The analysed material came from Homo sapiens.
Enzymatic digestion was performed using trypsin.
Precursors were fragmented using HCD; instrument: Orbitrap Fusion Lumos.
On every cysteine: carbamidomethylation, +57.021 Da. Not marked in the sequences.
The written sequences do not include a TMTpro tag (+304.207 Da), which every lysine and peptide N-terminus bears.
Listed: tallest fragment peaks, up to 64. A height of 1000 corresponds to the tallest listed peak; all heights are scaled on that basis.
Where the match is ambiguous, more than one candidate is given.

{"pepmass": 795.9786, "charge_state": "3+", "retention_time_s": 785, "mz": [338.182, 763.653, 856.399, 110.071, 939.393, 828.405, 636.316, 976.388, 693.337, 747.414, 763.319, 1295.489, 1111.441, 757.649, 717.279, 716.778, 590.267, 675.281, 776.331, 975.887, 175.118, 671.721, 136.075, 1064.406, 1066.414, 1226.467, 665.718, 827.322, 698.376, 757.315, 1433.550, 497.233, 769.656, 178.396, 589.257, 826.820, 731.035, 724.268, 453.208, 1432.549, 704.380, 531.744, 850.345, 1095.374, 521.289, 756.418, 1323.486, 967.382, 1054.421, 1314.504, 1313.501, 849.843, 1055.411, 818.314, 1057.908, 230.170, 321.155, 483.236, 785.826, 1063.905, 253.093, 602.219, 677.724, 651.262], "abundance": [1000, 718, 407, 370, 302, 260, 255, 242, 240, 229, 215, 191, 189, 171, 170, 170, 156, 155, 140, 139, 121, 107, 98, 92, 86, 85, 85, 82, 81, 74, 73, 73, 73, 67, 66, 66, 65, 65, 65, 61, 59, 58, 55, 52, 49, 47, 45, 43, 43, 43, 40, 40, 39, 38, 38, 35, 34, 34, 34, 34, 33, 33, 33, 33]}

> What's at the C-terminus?
R (arginine).

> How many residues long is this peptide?
It has 17 residues.

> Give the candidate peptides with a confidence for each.
SEDGYHS(+79.97)DGDYGEHDYR
Est. probability: 99%

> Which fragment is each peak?
175.118 [y1 +R]; 338.182 [y2 +Y]; 453.208 [y3 +D]; 590.267 [y4 +H]; 776.331 [y6 +GE]; 939.393 [y7 +Y]; 1054.421 [y8 +D]; 1111.441 [y9 +G]; 1226.467 [y10 +D]; 521.289 [b2 +SE]; 636.316 [b3 +D]; 693.337 [b4 +G]; 856.399 [b5 +Y]; 497.233 [b6++ +H]; 724.268 [b10++]; 321.155 [y2-NH3]; 1295.489 [y11-H3PO4]; 1432.549 [y12-H3PO4]; 716.778 [y12-H3PO4++]; 826.820 [y14-H3PO4++]; 531.744 [b7-H3PO4++]; 589.257 [b8-H3PO4++]; 1314.504 [b9-H2O]; 675.281 [b10-H3PO4++]; 849.843 [b13-H3PO4++]; 975.887 [b15-H3PO4++]; 828.405 [a5]; 763.319 [precursor-H3PO4+++]; 253.093 [internal HD]; 110.071 [immonium H]; 136.075 [immonium Y]; 717.279 [y12-H3PO4++ iso1]; 827.322 [y14-H3PO4++ iso1]; 850.345 [b13-H3PO4++ iso1]; 976.388 [b15-H3PO4++ iso1]; 1433.550 [y12-H3PO4 iso1]

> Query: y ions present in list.
y1, y2, y3, y4, y6, y7, y8, y9 and y10.

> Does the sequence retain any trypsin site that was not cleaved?
Zero missed sites.

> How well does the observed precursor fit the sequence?
Taking 795.9787 as the calculated m/z, the error equals -0.2 ppm.